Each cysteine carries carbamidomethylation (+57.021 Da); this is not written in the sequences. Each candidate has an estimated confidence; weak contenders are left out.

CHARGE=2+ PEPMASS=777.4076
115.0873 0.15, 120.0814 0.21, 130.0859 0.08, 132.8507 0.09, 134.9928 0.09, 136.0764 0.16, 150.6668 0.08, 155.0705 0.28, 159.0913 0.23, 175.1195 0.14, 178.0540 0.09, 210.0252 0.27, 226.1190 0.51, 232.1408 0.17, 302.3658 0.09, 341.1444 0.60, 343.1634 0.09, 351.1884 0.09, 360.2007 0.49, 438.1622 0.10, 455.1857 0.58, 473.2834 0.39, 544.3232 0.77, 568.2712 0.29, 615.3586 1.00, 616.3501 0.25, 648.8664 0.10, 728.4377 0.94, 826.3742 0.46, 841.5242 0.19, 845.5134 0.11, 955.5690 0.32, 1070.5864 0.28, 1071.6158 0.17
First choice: [-17.0265]-QFPQDNLLAAIQGR
ID confidence: 0.99
PTMs: cyclisation to pyroglutamate on the N-terminus | Formula: C69H108N20O21 | Calculated monoisotopic mass: 1552.7998 Da | Observed mass: 1552.801 Da
Ion assignments: imm(F) at 120.0814, y1 at 175.1195, internal-PQ at 226.1190, y2 at 232.1408, internal-PQD at 341.1444, internal-DNL at 343.1634, y3 at 360.2007, internal-PQDN at 455.1857, y4 at 473.2834, y5 at 544.3232, internal-PQDNL at 568.2712, y6 at 615.3586, y7 at 728.4377, b7 at 826.3742, y8 at 841.5242, y9 at 955.5690, y10 at 1070.5864

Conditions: The digesting enzyme was trypsin. MS instrument: Orbitrap Fusion. Peaks come from MaxQuant's processed lists, in which most multiply charged fragments are given as 1+.